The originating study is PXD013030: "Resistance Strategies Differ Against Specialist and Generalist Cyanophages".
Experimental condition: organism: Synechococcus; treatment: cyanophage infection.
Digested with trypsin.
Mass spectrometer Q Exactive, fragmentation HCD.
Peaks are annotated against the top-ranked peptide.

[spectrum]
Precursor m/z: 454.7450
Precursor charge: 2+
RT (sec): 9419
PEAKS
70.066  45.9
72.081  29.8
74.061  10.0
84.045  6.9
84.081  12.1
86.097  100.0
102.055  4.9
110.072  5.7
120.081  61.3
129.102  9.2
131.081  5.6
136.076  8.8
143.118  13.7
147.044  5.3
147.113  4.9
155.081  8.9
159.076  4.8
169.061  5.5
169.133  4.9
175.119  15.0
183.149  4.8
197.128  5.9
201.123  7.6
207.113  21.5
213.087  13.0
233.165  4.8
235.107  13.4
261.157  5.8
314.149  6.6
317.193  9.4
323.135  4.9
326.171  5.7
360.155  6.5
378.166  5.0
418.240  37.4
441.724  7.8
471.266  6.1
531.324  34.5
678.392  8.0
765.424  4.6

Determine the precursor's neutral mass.
In daltons, 907.475, from (m/z − 1.00728) × 2.

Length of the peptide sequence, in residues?
Its length is 8 residues.

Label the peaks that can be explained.
175.119 -> y1 +R; 317.193 -> y3 +AA; 418.240 -> y4 +T; 531.324 -> y5 +L; 678.392 -> y6 +F; 765.424 -> y7 +S; 378.166 -> b3 +(+42.01)-TSF; 213.087 -> b2-H2O; 360.155 -> b3-H2O; 207.113 -> SF-CO internal; 233.165 -> FL-CO internal; 235.107 -> SF internal; 261.157 -> FL internal; 74.061 -> imm(T); 86.097 -> imm(L/I); 120.081 -> imm(F)

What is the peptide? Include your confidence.
(+42.01)-TSFLTAAR (confidence 0.99)